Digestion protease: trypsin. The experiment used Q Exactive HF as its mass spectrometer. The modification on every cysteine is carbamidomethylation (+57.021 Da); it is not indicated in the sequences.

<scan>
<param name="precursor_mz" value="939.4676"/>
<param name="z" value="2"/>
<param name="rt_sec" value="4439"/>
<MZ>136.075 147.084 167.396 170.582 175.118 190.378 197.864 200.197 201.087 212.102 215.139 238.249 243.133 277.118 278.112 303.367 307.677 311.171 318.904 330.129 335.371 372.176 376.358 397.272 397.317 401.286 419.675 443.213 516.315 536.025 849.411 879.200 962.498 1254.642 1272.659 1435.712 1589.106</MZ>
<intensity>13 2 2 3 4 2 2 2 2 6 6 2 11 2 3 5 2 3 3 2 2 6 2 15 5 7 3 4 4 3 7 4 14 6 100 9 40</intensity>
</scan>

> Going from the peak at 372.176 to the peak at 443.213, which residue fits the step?
The two peaks differ by 71.037; this matches alanine (A), residue mass 71.037.

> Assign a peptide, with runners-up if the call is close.
LEEAYPNVLSMDDLIR - near certain, 99%

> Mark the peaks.
m/z 1272.659: y11
m/z 962.498: y8
m/z 136.075: imm Y
m/z 243.133: b2
m/z 1435.712: y12
m/z 849.411: y7
m/z 401.286: y3
m/z 215.139: a2
m/z 212.102: int. PN
m/z 1254.642: y11-H2O
m/z 372.176: b3
m/z 516.315: y4
m/z 443.213: b4
m/z 175.118: y1
m/z 311.171: int. PNV
m/z 201.087: int. EA
m/z 330.129: int. EEA

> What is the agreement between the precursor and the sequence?
By calculation the m/z is 939.4693, which means an error of -1.8 ppm.

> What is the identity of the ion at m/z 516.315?
The ion y4 accounts for m/z 516.315: the last 4 residues (DLIR), charge 1+.

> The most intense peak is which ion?
What appears at m/z 1272.659 is y11, namely the last 11 residues (PNVLSMDDLIR), charge 1+.